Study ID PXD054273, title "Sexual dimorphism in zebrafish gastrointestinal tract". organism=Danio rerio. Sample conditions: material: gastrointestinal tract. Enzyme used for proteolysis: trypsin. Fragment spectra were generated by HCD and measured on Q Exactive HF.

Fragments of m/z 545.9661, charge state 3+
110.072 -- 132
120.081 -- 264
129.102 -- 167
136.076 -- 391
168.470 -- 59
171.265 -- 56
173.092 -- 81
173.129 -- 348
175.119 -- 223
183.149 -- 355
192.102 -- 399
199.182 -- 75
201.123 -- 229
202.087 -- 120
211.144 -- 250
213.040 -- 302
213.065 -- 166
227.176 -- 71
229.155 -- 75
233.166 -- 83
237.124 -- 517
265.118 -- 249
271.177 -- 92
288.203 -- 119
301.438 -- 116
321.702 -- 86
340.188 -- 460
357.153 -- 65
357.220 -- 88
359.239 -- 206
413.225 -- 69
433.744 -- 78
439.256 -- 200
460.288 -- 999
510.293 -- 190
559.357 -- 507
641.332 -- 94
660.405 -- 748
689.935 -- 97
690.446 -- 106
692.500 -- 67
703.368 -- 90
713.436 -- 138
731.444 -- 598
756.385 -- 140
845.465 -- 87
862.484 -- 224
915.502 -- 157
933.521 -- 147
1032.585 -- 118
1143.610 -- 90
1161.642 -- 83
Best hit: YTPLEVAMATVTALR
Posterior probability: 99%
Formula: C73H122N18O22S
Calculated monoisotopic mass: 1634.8702 Da
Precursor mass error: +3.8 ppm
Bonds covered: 12 of 14
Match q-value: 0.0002
From protein: Fructose-bisphosphate aldolase B (aldob, Q8JH71)
Residues: 244-258
Observed mass: 1634.876 Da
Stretches of unproven order: Y1-T2, P3-L4
Fragment annotation: [(136.076, "Imm-Y"), (173.092, "int AT"), (173.129, "int TV-CO"), (175.119, "y1"), (183.149, "int PL-CO"), (201.123, "int TV"), (211.144, "int PL"), (237.124, "a2"), (265.118, "b2"), (271.177, "y2-NH3"), (288.203, "y2"), (321.702, "y6-H2O(2+)"), (340.188, "int PLE"), (357.220, "y7-H2O(2+)"), (359.239, "y3"), (439.256, "int PLEV"), (460.288, "y4"), (510.293, "int PLEVA"), (559.357, "y5"), (641.332, "int PLEVAM"), (660.405, "y6"), (703.368, "b6"), (713.436, "y7-H2O"), (731.444, "y7"), (862.484, "y8"), (915.502, "y9-H2O"), (933.521, "y9"), (1032.585, "y10"), (1143.610, "y11-H2O"), (1161.642, "y11")]